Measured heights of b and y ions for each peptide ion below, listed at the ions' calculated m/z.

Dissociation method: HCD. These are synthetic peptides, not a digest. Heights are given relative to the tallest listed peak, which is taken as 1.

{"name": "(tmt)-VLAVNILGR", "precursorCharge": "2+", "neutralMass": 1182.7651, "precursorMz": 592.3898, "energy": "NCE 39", "mass_to_charge": [175.119, 232.140, 329.239, 345.224, 442.323, 458.309, 513.360, 572.352, 612.428, 671.420, 726.471, 742.457, 839.555, 855.541, 952.639, 1009.661], "relInt": [0.670, 0.170, 0.970, 0.130, 0.440, 0.100, 0.640, 0.130, 0.480, 0.160, 1.000, 0.320, 0.320, 0.650, 0.070, 0.100], "ion": ["y1", "y2", "b1", "y3", "b2", "y4", "b3", "y5", "b4", "y6", "b5", "y7", "b6", "y8", "b7", "b8"]}

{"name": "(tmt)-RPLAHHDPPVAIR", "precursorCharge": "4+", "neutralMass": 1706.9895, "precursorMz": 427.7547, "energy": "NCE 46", "mass_to_charge": [175.119, 193.639, 242.166, 268.840, 278.184, 288.203, 298.708, 314.526, 326.711, 334.226, 352.868, 359.240, 386.271, 402.756, 458.309, 471.285, 483.324, 528.799, 555.361, 596.408, 652.414, 667.445, 804.504], "relInt": [0.930, 0.060, 0.020, 0.010, 0.130, 0.110, 0.130, 0.010, 0.040, 0.260, 0.090, 0.490, 0.290, 0.780, 0.480, 0.060, 0.050, 0.130, 1.000, 0.200, 0.530, 0.480, 0.200], "ion": ["y1", "b1(2+)", "b2(2+)", "b5(3+)", "y5(2+)", "y2", "b3(2+)", "b6(3+)", "y6(2+)", "b4(2+)", "b7(3+)", "y3", "b1", "b5(2+)", "y4", "b6(2+)", "b2", "b7(2+)", "y5", "b3", "y6", "b4", "b5"]}

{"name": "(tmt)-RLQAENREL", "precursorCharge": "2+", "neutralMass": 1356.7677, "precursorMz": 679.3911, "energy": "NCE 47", "mass_to_charge": [132.102, 386.271, 414.250, 499.355, 531.289, 549.323, 627.414, 698.451, 731.368, 827.494, 859.427, 941.537, 972.511], "relInt": [0.164, 0.721, 0.295, 0.262, 1.000, 0.443, 0.295, 0.344, 0.361, 0.524, 0.672, 0.426, 0.426], "ion": ["y1", "b1", "b5(2+)", "b2", "y4", "b7(2+)", "b3", "b4", "y6", "b5", "y7", "b6", "y8"]}

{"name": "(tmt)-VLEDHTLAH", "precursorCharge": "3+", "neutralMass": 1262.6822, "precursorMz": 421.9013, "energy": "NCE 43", "mass_to_charge": [156.077, 227.114, 329.239, 340.198, 412.229, 441.246, 442.323, 462.753, 571.365, 686.392, 823.451], "relInt": [1.000, 0.240, 0.510, 0.040, 0.080, 0.040, 0.300, 0.030, 0.210, 0.750, 0.010], "ion": ["y1", "y2", "b1", "y3", "b5(2+)", "y4", "b2", "b6(2+)", "b3", "b4", "b5"]}

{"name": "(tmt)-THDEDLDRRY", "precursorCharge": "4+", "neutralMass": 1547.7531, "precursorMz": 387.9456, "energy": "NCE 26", "mass_to_charge": [182.081, 234.642, 247.645, 292.156, 331.218, 356.677, 361.701, 406.855, 414.190, 419.214, 468.277, 483.736, 494.283, 528.246, 541.249, 609.779, 827.373], "relInt": [0.040, 0.310, 0.560, 0.290, 0.210, 0.130, 0.470, 0.130, 0.400, 0.180, 0.120, 0.460, 0.050, 0.130, 1.000, 0.050, 0.050], "ion": ["y1", "b2(2+)", "y3(2+)", "b3(2+)", "b1", "b4(2+)", "y5(2+)", "y9(3+)", "b5(2+)", "y6(2+)", "b2", "y7(2+)", "y3", "b7(2+)", "y8(2+)", "y9(2+)", "b5"]}

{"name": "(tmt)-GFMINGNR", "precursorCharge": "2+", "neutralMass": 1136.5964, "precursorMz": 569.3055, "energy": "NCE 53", "mass_to_charge": [175.119, 287.192, 289.162, 346.183, 434.260, 460.226, 565.301, 573.310, 678.385, 704.351, 792.428], "relInt": [0.400, 0.560, 0.040, 0.070, 1.000, 0.040, 0.450, 0.010, 0.050, 0.020, 0.010], "ion": ["y1", "b1", "y2", "y3", "b2", "y4", "b3", "y5", "b4", "y6", "b5"]}

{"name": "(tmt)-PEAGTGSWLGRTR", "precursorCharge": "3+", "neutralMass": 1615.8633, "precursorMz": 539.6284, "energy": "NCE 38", "mass_to_charge": [175.119, 245.148, 276.167, 301.690, 394.730, 438.246, 456.266, 466.757, 489.289, 517.281, 527.303, 545.791, 581.310, 584.324, 602.373, 645.831, 671.359, 685.372, 742.393, 788.453, 829.425, 1015.505], "relInt": [0.851, 0.090, 0.313, 0.224, 0.224, 0.119, 0.582, 0.239, 0.537, 0.104, 0.313, 0.224, 0.866, 0.492, 0.358, 0.179, 0.313, 0.388, 0.567, 0.090, 1.000, 0.164], "ion": ["y1", "y4(2+)", "y2", "y5(2+)", "y6(2+)", "y7(2+)", "b2", "y8(2+)", "y4", "y9(2+)", "b3", "y10(2+)", "y11(2+)", "b4", "y5", "y12(2+)", "b11(2+)", "b5", "b6", "y6", "b7", "b8"]}

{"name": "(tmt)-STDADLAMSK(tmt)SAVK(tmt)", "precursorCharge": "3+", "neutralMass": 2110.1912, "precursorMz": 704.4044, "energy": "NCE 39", "mass_to_charge": [317.202, 376.276, 418.250, 475.344, 495.839, 533.277, 539.355, 546.381, 604.314, 604.875, 633.413, 640.394, 696.936, 719.341, 739.900, 754.450, 783.416, 789.968, 818.934, 832.425, 847.482, 868.469, 898.005, 903.462, 990.671, 1034.503, 1077.703, 1121.535, 1208.744, 1279.781], "relInt": [0.330, 1.000, 0.080, 0.220, 0.080, 0.810, 0.240, 0.210, 0.100, 0.230, 0.370, 0.180, 0.570, 0.880, 0.160, 0.110, 0.160, 0.340, 0.240, 0.250, 0.120, 0.110, 0.090, 0.240, 0.060, 0.080, 0.070, 0.050, 0.050, 0.040], "ion": ["b1", "y1", "b2", "y2", "y5(2+)", "b3", "y6(2+)", "y3", "b4", "y7(2+)", "y4", "y8(2+)", "y9(2+)", "b5", "b10(2+)", "y10(2+)", "b11(2+)", "y11(2+)", "b12(2+)", "b6", "y12(2+)", "b13(2+)", "y13(2+)", "b7", "y5", "b8", "y6", "b9", "y7", "y8"]}

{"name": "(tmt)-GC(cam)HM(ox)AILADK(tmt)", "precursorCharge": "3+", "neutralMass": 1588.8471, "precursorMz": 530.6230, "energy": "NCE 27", "mass_to_charge": [292.644, 338.216, 366.162, 376.276, 401.681, 447.222, 458.223, 491.303, 503.794, 514.765, 550.283, 562.340, 584.281, 607.797, 675.424, 731.317, 788.508, 802.354, 859.545, 915.438], "relInt": [0.090, 0.020, 0.400, 0.180, 1.000, 0.010, 0.770, 0.250, 0.010, 0.300, 0.100, 0.520, 0.090, 0.020, 0.560, 0.010, 0.120, 0.020, 0.070, 0.010], "ion": ["b3(2+)", "y4(2+)", "b4(2+)", "y1", "b5(2+)", "b2", "b6(2+)", "y2", "y7(2+)", "b7(2+)", "b8(2+)", "y3", "b3", "b9(2+)", "y4", "b4", "y5", "b5", "y6", "b6"]}

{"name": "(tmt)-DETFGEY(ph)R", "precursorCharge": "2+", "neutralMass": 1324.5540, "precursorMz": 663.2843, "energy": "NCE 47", "mass_to_charge": [175.119, 345.197, 418.149, 474.240, 547.191, 575.287, 604.213, 722.356, 751.281, 779.377, 852.329, 908.420, 981.371], "relInt": [1.000, 0.910, 0.900, 0.720, 0.050, 0.610, 0.180, 0.180, 0.110, 0.290, 0.100, 0.100, 0.070], "ion": ["y1", "b1", "y2", "b2", "y3", "b3", "y4", "b4", "y5", "b5", "y6", "b6", "y7"]}

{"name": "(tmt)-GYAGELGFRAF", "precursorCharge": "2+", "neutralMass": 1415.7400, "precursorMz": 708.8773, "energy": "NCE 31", "mass_to_charge": [166.086, 237.123, 287.192, 393.224, 450.255, 521.292, 540.293, 578.314, 590.819, 597.314, 626.338, 707.356, 710.398, 820.440, 839.441, 877.462, 896.462, 967.500, 1024.530, 1130.563], "relInt": [0.130, 0.120, 0.160, 0.040, 0.230, 0.210, 0.020, 0.130, 0.680, 0.100, 0.170, 1.000, 0.520, 0.410, 0.040, 0.550, 0.220, 0.240, 0.190, 0.140], "ion": ["y1", "y2", "b1", "y3", "b2", "b3", "y4", "b4", "b9(2+)", "y5", "b10(2+)", "b5", "y6", "b6", "y7", "b7", "y8", "y9", "b8", "y10"]}